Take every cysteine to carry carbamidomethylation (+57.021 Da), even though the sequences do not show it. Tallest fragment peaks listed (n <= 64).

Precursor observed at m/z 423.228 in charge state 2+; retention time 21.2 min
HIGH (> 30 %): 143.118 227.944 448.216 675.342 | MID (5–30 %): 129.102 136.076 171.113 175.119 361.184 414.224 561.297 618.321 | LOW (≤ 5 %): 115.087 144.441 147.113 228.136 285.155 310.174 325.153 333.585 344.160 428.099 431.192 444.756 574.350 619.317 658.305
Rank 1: GLGGISGER [0.99]
Calculated monoisotopic mass: 844.4403 Da; Precursor neutral mass: 844.441 Da; Residues the ladder does not order: G1-L2, G7-E8
Fragment ions: 175.12 y1, 361.18 y3, 448.22 y4, 561.30 y5, 618.32 y6, 675.34 y7, 171.11 b2, 228.14 b3, 285.16 b4, 344.16 y3-NH3, 431.19 y4-NH3, 143.12 a2, 414.22 p-H2O^2

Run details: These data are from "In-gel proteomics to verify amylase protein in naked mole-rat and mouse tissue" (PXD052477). Species listed for the study: Mus musculus and Heterocephalus glaber. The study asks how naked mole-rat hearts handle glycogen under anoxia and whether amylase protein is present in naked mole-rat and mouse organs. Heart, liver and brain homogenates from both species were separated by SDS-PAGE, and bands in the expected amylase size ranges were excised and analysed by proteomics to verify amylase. Experimental condition: extract: in-gel tryptic digest. Protease: trypsin. How were the spectra acquired? On Orbitrap Exploris 480, using HCD.